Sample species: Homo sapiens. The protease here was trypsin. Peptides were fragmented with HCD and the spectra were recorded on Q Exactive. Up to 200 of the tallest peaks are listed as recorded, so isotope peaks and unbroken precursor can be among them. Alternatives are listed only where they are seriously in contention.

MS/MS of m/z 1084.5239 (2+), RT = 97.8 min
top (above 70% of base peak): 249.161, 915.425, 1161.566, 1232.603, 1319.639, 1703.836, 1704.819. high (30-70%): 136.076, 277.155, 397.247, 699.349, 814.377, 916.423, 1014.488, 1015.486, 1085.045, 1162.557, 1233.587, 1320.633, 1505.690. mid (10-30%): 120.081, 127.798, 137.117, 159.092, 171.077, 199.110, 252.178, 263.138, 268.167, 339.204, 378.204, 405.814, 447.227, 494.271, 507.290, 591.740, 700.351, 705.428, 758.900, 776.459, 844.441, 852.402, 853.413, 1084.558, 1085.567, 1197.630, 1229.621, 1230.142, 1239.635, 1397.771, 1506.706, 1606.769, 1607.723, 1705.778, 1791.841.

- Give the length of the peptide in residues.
  19 residues long.

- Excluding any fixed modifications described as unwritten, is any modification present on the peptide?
  Yes, as follows: a heavy SILAC label on R19.

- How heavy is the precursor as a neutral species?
  M = (m/z − 1.00728) × 2 = 2167.033 Da.

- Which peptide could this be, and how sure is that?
  IYTSPTWSAFVTDSSWSAR(+6.02), 99%

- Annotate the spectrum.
  252.178 = y2 | 339.204 = y3 | 699.349 = y6 | 814.377 = y7 | 915.425 = y8 | 1014.488 = y9 | 1161.566 = y10 | 1232.603 = y11 | 1319.639 = y12 | 1505.690 = y13 | 1606.769 = y14 | 1703.836 = y15 | 852.402 = y15^2 | 277.155 = b2 | 378.204 = b3 | 447.227 = b4-H2O | 249.161 = a2 | 199.110 = internal-PT | 120.081 = immonium F | 136.076 = immonium Y | 159.092 = immonium W | 700.351 = y6 isotope | 916.423 = y8 isotope | 1015.486 = y9 isotope | 1320.633 = y12 isotope | 1506.706 = y13 isotope